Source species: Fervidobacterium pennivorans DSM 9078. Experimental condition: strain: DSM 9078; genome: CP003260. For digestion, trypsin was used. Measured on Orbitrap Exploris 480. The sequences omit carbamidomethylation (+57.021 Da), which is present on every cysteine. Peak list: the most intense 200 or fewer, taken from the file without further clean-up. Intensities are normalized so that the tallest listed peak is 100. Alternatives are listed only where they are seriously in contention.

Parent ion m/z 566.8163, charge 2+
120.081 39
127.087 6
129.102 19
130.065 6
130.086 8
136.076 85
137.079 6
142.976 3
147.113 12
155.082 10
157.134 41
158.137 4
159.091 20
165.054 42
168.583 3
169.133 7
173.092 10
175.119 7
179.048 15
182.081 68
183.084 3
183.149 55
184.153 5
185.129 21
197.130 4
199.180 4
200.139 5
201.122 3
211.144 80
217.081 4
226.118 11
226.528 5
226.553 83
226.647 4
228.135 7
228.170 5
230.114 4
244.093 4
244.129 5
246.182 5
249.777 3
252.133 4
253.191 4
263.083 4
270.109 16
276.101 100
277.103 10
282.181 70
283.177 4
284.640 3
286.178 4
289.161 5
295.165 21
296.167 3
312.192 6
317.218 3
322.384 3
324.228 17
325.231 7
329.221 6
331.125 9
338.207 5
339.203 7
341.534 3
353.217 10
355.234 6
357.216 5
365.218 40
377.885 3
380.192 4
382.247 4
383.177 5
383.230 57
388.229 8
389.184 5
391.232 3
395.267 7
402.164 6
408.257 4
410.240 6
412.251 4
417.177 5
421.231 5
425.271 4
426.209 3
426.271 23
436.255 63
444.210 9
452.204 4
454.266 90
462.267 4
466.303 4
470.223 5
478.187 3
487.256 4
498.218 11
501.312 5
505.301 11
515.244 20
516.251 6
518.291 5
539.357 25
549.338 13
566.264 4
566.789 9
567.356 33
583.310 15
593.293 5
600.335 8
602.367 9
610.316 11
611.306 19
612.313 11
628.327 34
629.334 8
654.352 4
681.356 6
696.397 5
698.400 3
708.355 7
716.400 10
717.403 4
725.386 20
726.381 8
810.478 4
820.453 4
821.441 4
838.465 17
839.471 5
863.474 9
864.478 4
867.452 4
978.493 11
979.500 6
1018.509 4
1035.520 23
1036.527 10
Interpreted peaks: 182.081 -> y1 +Y, 295.165 -> y2 +I, 505.301 -> y4 +PL, 185.129 -> b2 +LA, 515.244 -> b5 +SEN, 628.327 -> b6 +I, 725.386 -> b7 +P, 838.465 -> b8 +L, 498.218 -> b5-17, 610.316 -> b6-18, 611.306 -> b6-17, 708.355 -> b7-17, 820.453 -> b8-18, 821.441 -> b8-17, 157.134 -> a2, 600.335 -> a6, 324.228 -> int IPL, 331.125 -> int SEN, 402.164 -> int ASEN, 444.210 -> int SENI, 136.076 -> imm(Y), 137.079 -> imm(Y)+i, 158.137 -> a2+i, 183.084 -> y1+i, 296.167 -> y2+i, 325.231 -> int IPL+i, 516.251 -> b5+i, 612.313 -> b6-17+i, 629.334 -> b6+i, 839.471 -> b8+i
Interpretation: LASENIPLIY
Posterior probability: 35%
Other contenders: IASENLPLIY (30%); LASENLPLIY (30%)
Leucine and isoleucine cannot be told apart here.
Precursor neutral mass: 1131.618 Da